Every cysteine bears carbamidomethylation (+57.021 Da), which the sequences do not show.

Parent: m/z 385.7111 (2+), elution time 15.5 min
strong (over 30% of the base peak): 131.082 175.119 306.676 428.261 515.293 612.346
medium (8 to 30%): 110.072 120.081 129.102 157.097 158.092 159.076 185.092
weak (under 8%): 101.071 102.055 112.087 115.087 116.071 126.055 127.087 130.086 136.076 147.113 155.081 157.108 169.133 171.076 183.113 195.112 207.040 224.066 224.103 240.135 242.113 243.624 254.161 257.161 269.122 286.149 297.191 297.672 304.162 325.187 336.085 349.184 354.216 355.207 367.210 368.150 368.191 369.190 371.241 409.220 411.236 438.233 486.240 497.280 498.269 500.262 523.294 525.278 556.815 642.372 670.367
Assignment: SAPSGPVR (very strong)
Mass error: -0.8 ppm
Bonds covered: 5 of 7
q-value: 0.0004
From protein: RNA-binding motif protein, X chromosome (Rbmx, Q9WV02)
Protein's organism: Mus musculus
Measured neutral mass: 769.408 Da
Annotation: 112.087: immonium R-NH3 | 127.087: internal GP-CO | 131.082: a2 | 155.081: internal GP | 157.097: internal PS-CO | 157.108: y1-H2O | 158.092: y1-NH3 | 159.076: b2 | 175.119: y1 | 185.092: internal PS | 224.103: internal PSG-H2O | 242.113: internal PSG | 257.161: y2-NH3 | 297.672: y6-H2O^2 | 306.676: y6^2 | 354.216: y3-NH3 | 371.241: y3 | 411.236: y4-NH3 | 428.261: y4 | 438.233: internal PSGPV | 497.280: y5-H2O | 498.269: y5-NH3 | 515.293: y5 | 612.346: y6

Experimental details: Sample species: Mus musculus. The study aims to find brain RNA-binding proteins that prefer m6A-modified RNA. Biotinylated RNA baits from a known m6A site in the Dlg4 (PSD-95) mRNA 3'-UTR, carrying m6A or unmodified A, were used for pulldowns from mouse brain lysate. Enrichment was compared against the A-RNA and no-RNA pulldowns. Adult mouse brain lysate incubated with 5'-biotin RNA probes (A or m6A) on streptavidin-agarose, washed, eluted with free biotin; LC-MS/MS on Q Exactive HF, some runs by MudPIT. The sample: material: brain lysate; extract: RNA pulldown eluate (biotin elution). Peptides were produced with trypsin as the protease. For these measurements the instrument was Q Exactive HF.